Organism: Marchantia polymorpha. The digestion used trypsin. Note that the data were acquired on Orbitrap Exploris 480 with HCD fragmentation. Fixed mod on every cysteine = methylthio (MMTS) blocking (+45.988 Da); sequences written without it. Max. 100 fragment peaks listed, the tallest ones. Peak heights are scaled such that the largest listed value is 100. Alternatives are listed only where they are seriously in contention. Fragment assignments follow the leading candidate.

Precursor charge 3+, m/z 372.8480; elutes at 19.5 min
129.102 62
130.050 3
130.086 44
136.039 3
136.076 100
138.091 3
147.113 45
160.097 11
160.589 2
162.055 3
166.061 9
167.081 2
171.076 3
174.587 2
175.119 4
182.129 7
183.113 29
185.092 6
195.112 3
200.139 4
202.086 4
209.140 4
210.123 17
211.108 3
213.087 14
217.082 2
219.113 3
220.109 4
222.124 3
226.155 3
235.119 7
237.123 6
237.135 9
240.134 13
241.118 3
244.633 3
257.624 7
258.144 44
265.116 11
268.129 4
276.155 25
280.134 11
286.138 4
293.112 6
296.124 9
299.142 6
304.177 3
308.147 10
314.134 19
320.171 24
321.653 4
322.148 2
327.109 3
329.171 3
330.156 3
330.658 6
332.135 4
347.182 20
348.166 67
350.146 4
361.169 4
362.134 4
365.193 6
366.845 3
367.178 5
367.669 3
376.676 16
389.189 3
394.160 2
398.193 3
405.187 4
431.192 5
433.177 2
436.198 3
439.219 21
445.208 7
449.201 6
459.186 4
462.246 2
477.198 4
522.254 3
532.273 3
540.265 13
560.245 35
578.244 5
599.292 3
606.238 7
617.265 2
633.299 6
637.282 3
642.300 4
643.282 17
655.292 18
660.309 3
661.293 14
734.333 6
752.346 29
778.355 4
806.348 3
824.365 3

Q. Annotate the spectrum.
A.
147.113  y1
276.155  y2
439.219  y3
540.265  y4
655.292  y5
752.346  y6
376.676  y6++
445.208  y7++
365.193  b3
462.246  b4
129.102  y1-H2O
130.086  y1-NH3
258.144  y2-H2O
522.254  y4-H2O
637.282  y5-H2O
734.333  y6-H2O
367.669  y6-H2O++
436.198  y7-H2O++
210.123  b2-H2O
211.108  b2-NH3
347.182  b3-H2O
348.166  b3-NH3
174.587  b3-NH3++
560.245  b5-NH3
280.134  b5-H2O++
660.309  b6-H2O
661.293  b6-NH3
330.658  b6-H2O++
477.198  b8-NH3++
200.139  a2
366.845  precursor-H2O+++
185.092  int. PD-CO
209.140  int. VH-CO
213.087  int. PD
217.082  int. DT
235.119  int. HP
237.123  int. TY-CO
237.135  int. VH
265.116  int. TY
293.112  int. YE
296.124  int. PDT-H2O
314.134  int. PDT
350.146  int. HPD
394.160  int. TYE
606.238  int. PDTYE
136.076  immonium Y

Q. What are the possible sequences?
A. QVHPDTYEK (prob. 99%)